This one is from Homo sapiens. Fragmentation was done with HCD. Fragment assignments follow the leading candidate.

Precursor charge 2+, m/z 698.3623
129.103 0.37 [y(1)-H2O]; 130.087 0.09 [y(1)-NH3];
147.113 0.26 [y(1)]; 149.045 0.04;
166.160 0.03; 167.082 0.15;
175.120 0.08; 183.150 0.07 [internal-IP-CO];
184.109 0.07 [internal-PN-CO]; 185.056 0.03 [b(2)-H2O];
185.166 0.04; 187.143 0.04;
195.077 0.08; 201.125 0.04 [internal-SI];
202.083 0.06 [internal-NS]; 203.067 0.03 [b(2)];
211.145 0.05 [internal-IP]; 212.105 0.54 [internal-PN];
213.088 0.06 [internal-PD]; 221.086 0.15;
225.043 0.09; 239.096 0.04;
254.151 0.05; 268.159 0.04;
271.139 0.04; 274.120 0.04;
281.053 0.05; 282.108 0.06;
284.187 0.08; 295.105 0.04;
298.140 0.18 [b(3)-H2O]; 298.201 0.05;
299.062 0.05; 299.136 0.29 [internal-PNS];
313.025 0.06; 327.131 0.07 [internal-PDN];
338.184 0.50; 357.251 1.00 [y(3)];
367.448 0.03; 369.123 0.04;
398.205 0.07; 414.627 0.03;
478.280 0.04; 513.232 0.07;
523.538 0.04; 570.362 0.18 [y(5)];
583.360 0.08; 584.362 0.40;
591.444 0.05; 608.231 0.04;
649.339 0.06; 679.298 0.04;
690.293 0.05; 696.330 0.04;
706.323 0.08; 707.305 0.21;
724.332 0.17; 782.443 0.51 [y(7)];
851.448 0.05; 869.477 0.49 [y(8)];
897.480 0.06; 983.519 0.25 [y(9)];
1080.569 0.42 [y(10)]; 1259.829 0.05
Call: DSIPNSPDNVPLK
Chance of being right: 99%
Chemical formula: C60H98N16O22; Calculated mass: 1394.7042 Da; Protein: Tumor necrosis factor ligand superfamily member 8 (TNFSF8, P32971); Residues: 66-78; Species: Homo sapiens; Precursor neutral mass: 1394.710 Da